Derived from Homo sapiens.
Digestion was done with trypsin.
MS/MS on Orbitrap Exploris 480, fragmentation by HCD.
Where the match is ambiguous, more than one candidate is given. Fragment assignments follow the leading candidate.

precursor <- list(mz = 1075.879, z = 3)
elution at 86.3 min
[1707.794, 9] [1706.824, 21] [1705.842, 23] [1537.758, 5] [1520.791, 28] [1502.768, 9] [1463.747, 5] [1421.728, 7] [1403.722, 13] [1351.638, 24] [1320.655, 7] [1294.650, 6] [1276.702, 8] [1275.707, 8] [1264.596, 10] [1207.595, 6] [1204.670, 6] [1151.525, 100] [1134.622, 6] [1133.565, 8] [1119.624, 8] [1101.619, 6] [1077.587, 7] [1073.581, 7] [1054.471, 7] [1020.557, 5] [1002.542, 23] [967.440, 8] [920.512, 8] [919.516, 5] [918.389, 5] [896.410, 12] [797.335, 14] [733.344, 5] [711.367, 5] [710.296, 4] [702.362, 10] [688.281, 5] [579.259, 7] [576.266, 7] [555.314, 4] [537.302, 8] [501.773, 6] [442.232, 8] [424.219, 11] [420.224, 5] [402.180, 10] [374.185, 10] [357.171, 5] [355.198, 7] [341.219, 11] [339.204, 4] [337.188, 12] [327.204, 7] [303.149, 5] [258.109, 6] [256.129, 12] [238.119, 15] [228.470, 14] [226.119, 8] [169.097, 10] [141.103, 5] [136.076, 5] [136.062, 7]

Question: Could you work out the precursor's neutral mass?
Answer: In daltons, 3224.615, from (m/z − 1.00728) × 3.

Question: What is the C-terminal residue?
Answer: Lysine (K).

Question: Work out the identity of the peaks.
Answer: 579.259 -> y5; 710.296 -> y6 +M; 797.335 -> y7 +S; 967.440 -> y9 +GI; 1054.471 -> y10 +S; 1151.525 -> y11 +P; 576.266 -> y11 2+; 1264.596 -> y12 +L; 1351.638 -> y13 +S; 1705.842 -> y17; 402.180 -> b5; 733.344 -> b8 +PPH; 896.410 -> b9 +Y; 1207.595 -> b12 +PTL; 1421.728 -> b14 +LT; 711.367 -> b14 2+; 1520.791 -> b15 +V; 1403.722 -> b14-H2O; 702.362 -> b14-H2O 2+; 1502.768 -> b15-H2O; 374.185 -> a5; 141.103 -> int. AP-CO; 169.097 -> int. AP; 238.119 -> int. PAS-H2O; 256.129 -> int. PAS; 339.204 -> int. GLAP; 355.198 -> int. VPAS; 442.232 -> int. PASVS; 555.314 -> int. PASVSL; 136.076 -> immonium Y

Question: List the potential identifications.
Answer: GCGLAPPHYPTLLTVPASVSLPSGISMDTESK 0.99

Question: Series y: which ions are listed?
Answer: y5, y6, y7, y9, y10, y11, y12, y13 and y17.

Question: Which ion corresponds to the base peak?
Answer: Ion: y11. m/z: 1151.525. Corresponds to the last 11 residues (PSGISMDTESK), charge 1+.

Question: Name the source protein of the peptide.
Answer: Zinc finger protein 384 (ZNF384, Q8TF68), residues 41 to 72.

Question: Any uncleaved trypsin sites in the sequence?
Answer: It has none.